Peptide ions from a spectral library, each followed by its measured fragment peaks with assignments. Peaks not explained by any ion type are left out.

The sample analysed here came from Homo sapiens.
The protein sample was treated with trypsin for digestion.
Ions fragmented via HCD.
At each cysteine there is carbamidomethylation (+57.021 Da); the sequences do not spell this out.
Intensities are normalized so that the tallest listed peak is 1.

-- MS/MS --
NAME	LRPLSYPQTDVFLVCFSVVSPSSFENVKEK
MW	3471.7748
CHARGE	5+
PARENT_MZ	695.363
mass       intensity  annotation
================================
102.06     0.043      E immonium
120.08     1.000      F immonium
129.10     0.335      y1-H2O
133.04     0.327      C(cam) immonium
136.08     0.313      Y immonium
147.11     0.048      y1
157.10     0.151      internal SP-CO
159.11     0.205      internal SV-CO
183.15     0.087      internal PL-CO
185.09     0.093      internal SP
187.11     0.258      internal SV
201.12     0.045      internal LS
211.14     0.082      internal PL
226.12     0.240      internal PQ
253.17     0.208      b2-NH3
258.15     0.046      y2-H2O
261.16     0.084      internal FL
270.19     0.139      b2
276.16     0.046      y2
280.11     0.181      internal CF-CO
286.18     0.123      internal SVV
308.11     0.119      internal CF
327.17     0.074      internal PQT
377.13     0.215      internal CFS-H2O
395.14     0.103      internal CFS
404.25     0.115      y3
442.19     0.189      internal PQTD
480.33     0.042      b4
541.26     0.087      internal PQTDV
549.35     0.141      b5-H2O
567.36     0.222      b5
582.80     0.390      y10^2
586.31     0.126      b10^2
617.36     0.100      y5
626.32     0.188      y11^2
627.33     0.081      b11-NH3^2
635.85     0.159      b11^2
675.85     0.050      y12^2
700.88     0.041      b12-NH3^2
702.43     0.349      a6
709.37     0.085      b12^2
730.42     0.612      b6
746.40     0.117      y6
893.47     0.077      y7
955.52     0.091      b8
980.51     0.155      y8
1067.52    0.121      y9
1164.58    0.344      y10
1171.61    0.145      b10
1251.61    0.277      y11
1270.67    0.046      b11
1350.67    0.088      y12
Certainty: confident, 99%

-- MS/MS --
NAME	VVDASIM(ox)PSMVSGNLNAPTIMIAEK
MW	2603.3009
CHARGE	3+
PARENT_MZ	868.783
mass       intensity  annotation
================================
129.10     0.306      y1-H2O
130.09     0.157      y1-NH3
147.11     0.258      y1
171.15     0.491      a2
199.11     0.134      internal PT
199.15     0.308      b2
200.14     0.084      internal NL-CO
201.09     0.072      internal AE
201.12     0.190      internal SI
228.14     0.083      internal NL
258.15     0.075      y2-H2O
259.11     0.086      internal SGN
314.17     0.406      b3
347.19     0.355      y3
385.21     0.162      b4
451.75     0.361      y8^2
454.23     0.150      b5-H2O
460.28     0.211      y4
472.25     0.094      b5
567.32     0.241      b6-H2O
591.32     0.275      y5
704.39     0.071      y6
714.36     0.164      b7-H2O
732.36     0.248      b7
902.51     1.000      y8
973.55     0.471      y9
1047.50    0.165      b10
1070.56    0.071      y10-NH3
1087.59    0.618      y10
Certainty: fairly confident, 95%

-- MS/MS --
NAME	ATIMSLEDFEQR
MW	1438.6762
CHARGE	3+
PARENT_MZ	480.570
mass       intensity  annotation
================================
120.08     0.651      F immonium
145.10     0.175      a2
173.10     0.192      b2
173.13     0.180      internal SL-CO
175.12     0.184      y1
187.15     0.060      internal TI-CO
201.13     0.147      internal SL
215.14     0.090      internal TI
217.14     0.151      internal IM-CO
219.08     0.059      internal MS
227.07     0.070      internal ED-H2O
243.14     0.072      internal LE
245.08     0.079      internal ED
245.14     0.084      internal IM
268.17     0.438      b3-H2O
286.15     0.055      y2-NH3
286.18     0.161      b3
290.15     0.261      y4^2
303.18     0.609      y2
347.67     0.094      y5^2
414.22     0.108      y3-H2O
417.22     0.091      b4
432.23     0.874      y3
445.20     0.102      internal SLED
486.25     0.251      b5-H2O
504.26     0.140      b5
579.30     0.543      y4
599.33     0.219      b6-H2O
676.32     0.065      y11-NH3^2
694.33     1.000      y5
728.38     0.051      b7-H2O
805.36     0.196      y6-H2O
823.37     0.316      y6
861.42     0.086      b8
1023.50    0.191      y8
Certainty: confident, 99%